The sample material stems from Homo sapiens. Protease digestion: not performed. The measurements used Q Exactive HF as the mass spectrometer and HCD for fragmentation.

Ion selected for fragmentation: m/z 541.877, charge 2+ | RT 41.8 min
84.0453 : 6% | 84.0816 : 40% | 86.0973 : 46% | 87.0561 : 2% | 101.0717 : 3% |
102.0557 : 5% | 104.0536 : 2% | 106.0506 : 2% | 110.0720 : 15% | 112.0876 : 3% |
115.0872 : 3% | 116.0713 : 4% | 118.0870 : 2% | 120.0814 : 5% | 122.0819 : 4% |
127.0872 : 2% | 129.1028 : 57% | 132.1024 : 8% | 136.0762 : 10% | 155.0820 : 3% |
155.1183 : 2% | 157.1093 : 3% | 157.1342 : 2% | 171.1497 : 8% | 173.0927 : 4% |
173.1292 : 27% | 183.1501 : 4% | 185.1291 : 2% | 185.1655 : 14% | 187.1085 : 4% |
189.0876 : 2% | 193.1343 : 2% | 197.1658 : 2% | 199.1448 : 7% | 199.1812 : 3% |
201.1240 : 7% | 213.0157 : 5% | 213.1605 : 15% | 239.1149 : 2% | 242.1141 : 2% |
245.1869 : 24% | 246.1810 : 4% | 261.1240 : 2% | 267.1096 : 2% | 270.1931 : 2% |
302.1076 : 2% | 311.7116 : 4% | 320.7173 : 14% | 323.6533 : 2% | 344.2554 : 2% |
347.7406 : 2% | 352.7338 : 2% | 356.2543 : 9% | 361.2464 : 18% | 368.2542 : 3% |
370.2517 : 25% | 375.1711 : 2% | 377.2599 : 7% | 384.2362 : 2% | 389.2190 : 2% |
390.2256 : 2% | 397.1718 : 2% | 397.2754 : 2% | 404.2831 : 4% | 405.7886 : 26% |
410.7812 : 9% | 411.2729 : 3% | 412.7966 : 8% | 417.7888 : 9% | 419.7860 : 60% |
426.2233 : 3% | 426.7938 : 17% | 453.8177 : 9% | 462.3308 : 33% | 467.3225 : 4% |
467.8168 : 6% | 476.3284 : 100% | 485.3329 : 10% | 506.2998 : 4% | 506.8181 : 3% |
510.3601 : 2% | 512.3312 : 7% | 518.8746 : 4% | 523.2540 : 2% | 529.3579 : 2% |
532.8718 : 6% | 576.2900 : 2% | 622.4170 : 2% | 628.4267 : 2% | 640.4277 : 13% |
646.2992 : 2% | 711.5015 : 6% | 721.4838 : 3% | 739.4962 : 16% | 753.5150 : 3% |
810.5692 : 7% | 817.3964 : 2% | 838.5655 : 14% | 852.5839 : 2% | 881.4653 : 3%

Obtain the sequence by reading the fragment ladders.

Charge 2+ and m/z 541.877 put the neutral mass of the precursor at 1081.739 Da.

y series, C-terminal end first, starting from the mass of water plus a proton (19.018):
y1 132.1024: +113.0846 = L/I
y2 245.1869: +113.0845 = L/I
y3 344.2554: +99.0685 = V
Remainder from the last y ion to MH+: 738.49 = a gap, left open

b fragments, read from the N-terminus, starting with one proton (1.007):
b2 270.1931: +269.1858 = a gap consistent with L/I + R
b3 384.2362: +114.0431 = N
b4 512.3312: +128.0950 = K
b5 640.4277: +128.0965 = K
b6 739.4962: +99.0685 = V
b7 838.5655: +99.0693 = V
What is left from the last b ion to MH+ less water: 226.17 = maybe L/I + L/I

So far the sequence reads <269.1858>NKKVVLL, with masses in place of the unread parts. Mass does not tell L from I, so L stands for either.

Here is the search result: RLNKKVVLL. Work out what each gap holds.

- RL: calculated 269.185, observed 269.1858
The peptide's calculated mass is 1081.734 Da.

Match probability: 0.99
Annotated peaks: 132.1024 y1, 245.1869 y2, 344.2554 y3, 270.1931 b2, 384.2362 b3, 512.3312 b4, 640.4277 b5, 320.7173 b5(2+), 739.4962 b6, 370.2517 b6(2+), 838.5655 b7, 419.7860 b7(2+), 476.3284 b8(2+), 622.4170 b5-H2O, 311.7116 b5-H2O(2+), 721.4838 b6-H2O, 361.2464 b6-H2O(2+), 410.7812 b7-H2O(2+), 411.2729 b7-NH3(2+), 467.3225 b8-H2O(2+), 467.8168 b8-NH3(2+), 711.5015 a6, 810.5692 a7, 532.8718 parent-H2O(2+), 171.1497 internal VV-CO, 185.1655 internal VL-CO, 199.1448 internal VV, 213.1605 internal VL, 84.0816 imm. K-NH3, 86.0973 imm. L/I, 87.0561 imm. N, 112.0876 imm. R-NH3